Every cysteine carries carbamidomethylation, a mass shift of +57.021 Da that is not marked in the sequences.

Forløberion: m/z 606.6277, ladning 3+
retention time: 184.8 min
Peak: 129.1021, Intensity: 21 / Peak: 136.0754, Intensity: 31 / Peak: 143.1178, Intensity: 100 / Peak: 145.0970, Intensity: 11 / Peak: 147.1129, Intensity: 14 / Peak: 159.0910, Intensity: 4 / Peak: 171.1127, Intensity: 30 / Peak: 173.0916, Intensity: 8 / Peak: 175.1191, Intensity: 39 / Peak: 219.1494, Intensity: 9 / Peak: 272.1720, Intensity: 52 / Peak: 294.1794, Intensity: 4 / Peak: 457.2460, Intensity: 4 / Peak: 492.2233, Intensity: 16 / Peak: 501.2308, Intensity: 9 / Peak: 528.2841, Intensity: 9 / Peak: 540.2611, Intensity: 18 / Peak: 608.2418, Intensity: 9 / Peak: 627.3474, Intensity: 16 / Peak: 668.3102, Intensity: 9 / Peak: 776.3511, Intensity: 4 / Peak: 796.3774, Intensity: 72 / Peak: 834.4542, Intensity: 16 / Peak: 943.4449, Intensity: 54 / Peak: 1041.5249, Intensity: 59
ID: TAGVGDFQVFGAQYAMR 99%
Modified residues: none; Precursor mass error: +2.5 ppm; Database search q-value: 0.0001; From protein: Probable efflux pump membrane transporter TtgB (ttgB, Q88N31); Protein's organism: Pseudomonas putida; Observed mass: 1816.861 Da; Order not shown by the fragments: T1-A2, G3-D6, F7-Q8, G11-Q13, Y14-M16
Fragment ions: 796.3774 -> y7 | 943.4449 -> y8 | 175.1191 -> y1 | 136.0754 -> imm. Y | 540.2611 -> y4 | 145.0970 -> a2 | 501.2308 -> b6 | 173.0916 -> b2 | 776.3511 -> b8

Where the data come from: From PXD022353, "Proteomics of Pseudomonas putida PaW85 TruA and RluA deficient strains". This one is from Pseudomonas putida KT2440. Sample details: strain: PaW85 (KT2440 isogenic); material: whole cells; genotype: rluA deletion; medium: M9 glucose + casamino acids; time: mid-log phase. Proteolytic enzyme: trypsin. For these measurements the instrument was LTQ Orbitrap XL.